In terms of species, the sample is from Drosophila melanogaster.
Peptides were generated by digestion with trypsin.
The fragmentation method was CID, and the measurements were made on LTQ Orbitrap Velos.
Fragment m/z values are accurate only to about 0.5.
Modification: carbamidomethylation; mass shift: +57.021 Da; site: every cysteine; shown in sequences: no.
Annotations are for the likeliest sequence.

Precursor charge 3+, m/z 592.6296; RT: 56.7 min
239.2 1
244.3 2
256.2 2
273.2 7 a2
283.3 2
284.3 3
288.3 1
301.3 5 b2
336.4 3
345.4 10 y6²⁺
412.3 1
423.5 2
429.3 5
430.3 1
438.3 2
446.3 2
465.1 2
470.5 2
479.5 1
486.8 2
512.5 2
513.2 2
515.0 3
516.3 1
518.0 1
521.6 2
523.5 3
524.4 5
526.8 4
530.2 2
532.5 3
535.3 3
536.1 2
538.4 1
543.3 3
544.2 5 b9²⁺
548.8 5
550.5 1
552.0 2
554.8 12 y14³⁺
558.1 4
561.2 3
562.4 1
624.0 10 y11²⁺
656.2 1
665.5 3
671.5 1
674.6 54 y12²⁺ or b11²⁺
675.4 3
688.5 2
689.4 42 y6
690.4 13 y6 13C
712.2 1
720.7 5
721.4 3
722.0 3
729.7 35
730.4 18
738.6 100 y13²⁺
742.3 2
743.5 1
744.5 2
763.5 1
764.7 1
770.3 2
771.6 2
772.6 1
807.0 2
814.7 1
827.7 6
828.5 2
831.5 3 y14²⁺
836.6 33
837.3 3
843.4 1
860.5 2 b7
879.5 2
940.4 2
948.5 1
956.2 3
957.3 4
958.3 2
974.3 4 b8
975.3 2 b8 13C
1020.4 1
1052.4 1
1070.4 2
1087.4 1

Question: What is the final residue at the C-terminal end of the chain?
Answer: K, lysine.

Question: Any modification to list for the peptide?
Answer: No reportable modification.

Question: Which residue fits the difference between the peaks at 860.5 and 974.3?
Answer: The spacing of 113.8 matches asparagine (N), whose residue mass is 114.0.

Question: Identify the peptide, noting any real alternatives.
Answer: NWQTTNDNIPYGKPK (near certain)

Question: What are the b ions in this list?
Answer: b2, b7, b8 and b9.